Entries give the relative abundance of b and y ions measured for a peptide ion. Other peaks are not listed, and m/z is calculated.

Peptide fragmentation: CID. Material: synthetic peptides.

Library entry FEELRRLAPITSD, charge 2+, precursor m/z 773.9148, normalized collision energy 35
277.1183 [2.0] b2; 322.1245 [7.0] y3; 406.1609 [3.0] b3; 416.2272 [4.0] b6++;
435.2086 [2.0] y4; 472.7693 [2.0] b7++; 508.2878 [9.0] b8++; 514.7960 [5.0] y9++;
519.2449 [2.0] b4; 532.2613 [38.0] y5; 556.8142 [6.0] b9++; 571.3380 [93.0] y10++;
603.2985 [9.0] y6; 613.3562 [19.0] b10++; 635.8593 [100.0] y11++; 663.8801 [21.0] b11++;
675.3461 [13.0] b5; 700.3806 [6.0] y12++; 707.3961 [51.0] b12++; 716.3825 [90.0] y7;
831.4471 [7.0] b6; 872.4836 [17.0] y8; 944.5312 [6.0] b7; 1015.5684 [22.0] b8;
1028.5847 [1.0] y9

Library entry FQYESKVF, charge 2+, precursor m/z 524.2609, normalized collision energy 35
166.0863 [11.0] y1; 265.1547 [5.0] y2; 276.1343 [45.0] b2; 392.1872 [3.0] b6++;
393.2496 [3.0] y3; 439.1976 [13.0] b3; 441.7214 [14.0] b7++; 450.7267 [3.0] y7++;
480.2816 [11.0] y4; 568.2402 [6.0] b4; 609.3243 [15.0] y5; 655.2722 [3.0] b5;
772.3876 [100.0] y6; 783.3672 [13.0] b6; 882.4356 [37.0] b7

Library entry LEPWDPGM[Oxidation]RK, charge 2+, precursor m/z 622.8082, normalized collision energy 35
243.1339 [1.0] b2; 501.7449 [100.0] y8++; 526.2660 [2.0] b4; 566.2662 [10.0] y9++;
604.3235 [81.0] y5; 641.2930 [20.0] b5; 719.3505 [5.0] y6; 905.4298 [1.0] y7;
1002.4825 [7.0] y8; 1098.5037 [5.0] b9

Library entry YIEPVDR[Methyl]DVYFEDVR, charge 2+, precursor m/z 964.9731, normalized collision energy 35
274.1874 [16.0] y2; 389.2143 [2.0] y3; 406.1973 [1.0] b3; 518.2569 [1.0] y4;
606.8040 [26.0] y9++; 664.3175 [1.0] y10++; 665.3253 [8.0] y5; 762.3781 [39.0] y12++;
826.8994 [4.0] y13++; 828.3887 [7.0] y6; 883.4414 [2.0] y14++; 887.4622 [2.0] b7;
927.4570 [20.0] y7; 1002.4891 [14.0] b8; 1042.4840 [5.0] y8; 1101.5575 [3.0] b9;
1212.6007 [4.0] y9; 1264.6208 [4.0] b10; 1411.6892 [3.0] b11; 1523.7489 [1.0] y12;
1540.7318 [9.0] b12; 1655.7588 [100.0] b13; 1754.8271 [5.0] b14

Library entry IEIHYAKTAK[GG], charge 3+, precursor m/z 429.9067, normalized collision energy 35
217.1239 [1.3] y3++; 243.1339 [18.8] b2; 261.1557 [6.2] y1; 316.6899 [1.3] y5++;
332.1928 [1.3] y2; 356.2180 [1.3] b3; 398.2216 [6.2] y6++; 466.7511 [17.5] y7++;
478.7636 [2.5] b8++; 493.2769 [5.0] b4; 514.2822 [11.3] b9++; 523.2931 [88.8] y8++;
561.3355 [2.5] y4; 587.8144 [100.0] y9++; 632.3726 [2.5] y5; 727.3774 [1.3] b6;
795.4359 [3.8] y6; 855.4723 [2.5] b7

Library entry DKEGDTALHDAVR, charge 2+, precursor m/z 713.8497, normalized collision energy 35
274.1874 [13.3] y2; 345.2245 [20.0] y3; 355.7008 [13.3] y6++; 373.1718 [13.3] b3;
430.1932 [13.3] b4; 441.7432 [13.3] y8++; 460.2514 [33.3] y4; 484.2276 [13.3] b9++;
499.2567 [13.3] y9++; 527.7675 [13.3] y10++; 545.2202 [33.3] b5; 592.2888 [46.7] y11++;
597.3104 [33.3] y5; 646.2679 [13.3] b6; 656.3362 [100.0] y12++; 781.4315 [20.0] y7;
830.3890 [20.0] b8; 882.4792 [40.0] y8; 967.4479 [13.3] b9; 997.5061 [6.7] y9;
1054.5276 [46.7] y10; 1082.4749 [20.0] b10; 1183.5702 [33.3] y11; 1252.5804 [20.0] b12

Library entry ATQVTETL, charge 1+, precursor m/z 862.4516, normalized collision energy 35
301.1506 [5.0] b3; 400.2191 [16.0] b4; 463.2399 [3.0] y4; 501.2667 [17.0] b5;
562.3083 [7.0] y5; 630.3093 [74.0] b6; 690.3668 [7.0] y6; 731.3570 [100.0] b7

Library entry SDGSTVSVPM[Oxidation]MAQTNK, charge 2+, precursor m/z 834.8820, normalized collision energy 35
362.2034 [2.0] y3; 490.2620 [3.0] y4; 547.2358 [6.0] b6; 561.2991 [2.0] y5;
634.2679 [2.0] b7; 661.8258 [2.0] y12++; 692.3396 [2.0] y6; 705.3418 [2.0] y13++;
733.3363 [13.0] b8; 791.3660 [2.0] y15++; 936.4277 [100.0] y8; 1035.4962 [11.0] y9;
1108.4650 [2.0] b11; 1122.5282 [33.0] y10; 1179.5021 [2.0] b12; 1221.5966 [4.0] y11;
1307.5607 [2.0] b13